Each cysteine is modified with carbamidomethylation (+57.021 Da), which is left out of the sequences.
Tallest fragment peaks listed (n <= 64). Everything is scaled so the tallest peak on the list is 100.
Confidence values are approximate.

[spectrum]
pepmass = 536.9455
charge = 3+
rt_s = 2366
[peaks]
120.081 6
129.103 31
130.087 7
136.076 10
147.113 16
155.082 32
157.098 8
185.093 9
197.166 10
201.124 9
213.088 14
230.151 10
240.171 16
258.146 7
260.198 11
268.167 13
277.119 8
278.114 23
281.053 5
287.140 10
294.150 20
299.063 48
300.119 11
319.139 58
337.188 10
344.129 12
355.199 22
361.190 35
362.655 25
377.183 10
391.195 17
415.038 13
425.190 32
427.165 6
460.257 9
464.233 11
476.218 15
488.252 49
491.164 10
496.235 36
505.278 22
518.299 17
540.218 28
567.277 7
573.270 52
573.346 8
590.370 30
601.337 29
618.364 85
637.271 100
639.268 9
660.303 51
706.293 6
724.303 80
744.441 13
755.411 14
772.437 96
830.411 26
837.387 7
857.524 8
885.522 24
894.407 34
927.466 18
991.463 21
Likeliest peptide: KVYNIPGISPDMM[+15.9949]K
Chance of being right: 0.95
PTMs: oxidation on M13
Molecular formula: C71H117N17O21S2
Monoisotopic mass: 1607.8051 Da
Matched intensity: 87%
Backbone bonds with an ion: 10 of 13
Taxon: Homo sapiens
Precursor neutral mass: 1607.815 Da
Order taken from the database: K1-N4
Peak assignments: 147.113 (y(1)), 294.150 (y(2)), 425.190 (y(3)), 540.218 (y(4)), 637.271 (y(5)), 319.139 (y(5)^2+), 724.303 (y(6)), 362.655 (y(6)^2+), 837.387 (y(7)), 894.407 (y(8)), 991.463 (y(9)), 496.235 (y(9)^2+), 505.278 (b(4)), 618.364 (b(5)), 772.437 (b(7)), 885.522 (b(8)), 129.103 (y(1)-18), 130.087 (y(1)-17), 230.151 (y(2)-64), 361.190 (y(3)-64), 476.218 (y(4)-64), 573.270 (y(5)-64), 287.140 (y(5)-64^2+), 660.303 (y(6)-64), 706.293 (y(6)-18), 830.411 (y(8)-64), 927.466 (y(9)-64), 464.233 (y(9)-64^2+), 488.252 (b(4)-17), 601.337 (b(5)-17), 755.411 (b(7)-17), 590.370 (a(5)), 744.441 (a(7)), 857.524 (a(8)), 155.082 (int PG), 157.098 (int SP-28), 185.093 (int SP), 201.124 (int IS), 213.088 (int PD), 258.146 (int GIS), 268.167 (int IPG), 278.114 (int YN), 300.119 (int SPD), 344.129 (int PDM), 355.199 (int PGIS), 377.183 (int VYN), 491.164 (int PDMM[+15.9949]), 567.277 (int PGISPD), 136.076 (Y immonium)

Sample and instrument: The sample comes from Homo sapiens. Proteolysis was carried out with trypsin. Fragmentation by HCD.